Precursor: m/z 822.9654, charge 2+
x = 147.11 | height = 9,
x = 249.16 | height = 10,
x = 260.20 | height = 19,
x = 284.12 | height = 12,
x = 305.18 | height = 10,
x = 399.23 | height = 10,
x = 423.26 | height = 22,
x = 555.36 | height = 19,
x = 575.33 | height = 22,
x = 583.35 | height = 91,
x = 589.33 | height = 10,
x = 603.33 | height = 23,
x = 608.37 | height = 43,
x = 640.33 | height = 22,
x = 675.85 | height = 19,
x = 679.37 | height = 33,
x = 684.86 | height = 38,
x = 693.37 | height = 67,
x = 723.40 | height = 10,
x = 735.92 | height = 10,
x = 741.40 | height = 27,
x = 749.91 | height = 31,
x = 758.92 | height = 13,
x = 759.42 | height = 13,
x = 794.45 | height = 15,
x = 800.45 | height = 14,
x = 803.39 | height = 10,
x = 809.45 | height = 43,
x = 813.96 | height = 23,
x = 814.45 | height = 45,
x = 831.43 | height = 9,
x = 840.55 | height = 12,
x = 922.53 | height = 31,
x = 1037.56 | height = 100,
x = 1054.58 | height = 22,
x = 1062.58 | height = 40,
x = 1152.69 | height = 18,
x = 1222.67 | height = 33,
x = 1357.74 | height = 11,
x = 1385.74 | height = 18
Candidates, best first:
1) RIEAIPQIDK[+58.0055]YLK, 35%
Measured neutral mass: 1643.916 Da
Ions assigned: {"583.35": "b5", "693.37": "b11++", "814.45": "p-NH3++", "1062.58": "y8", "684.86": "b11-NH3++", "1222.67": "b10", "679.37": "y11-H2O++", "749.91": "b12++", "741.40": "b12-NH3++", "603.33": "b10-NH3++", "813.96": "p-H2O++", "423.26": "y3", "640.33": "internal PQIDK[+58.0055]", "555.36": "a5", "260.20": "y2", "1385.74": "b11", "1357.74": "y11-H2O", "735.92": "y12-H2O++", "803.39": "internal PQIDK[+58.0055]Y", "399.23": "b3", "147.11": "y1"}

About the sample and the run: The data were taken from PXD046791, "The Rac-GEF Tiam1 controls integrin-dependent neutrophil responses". Species of origin: Mus musculus. The sample: material: neutrophils; treatment: fMLP; bait GST-Rac1-G15A; extract: GST-Rac1-G15A pull-down, high-pH reversed-phase fractions. The enzyme used for digestion was trypsin. Run on Orbitrap Fusion Lumos, fragmented with HCD.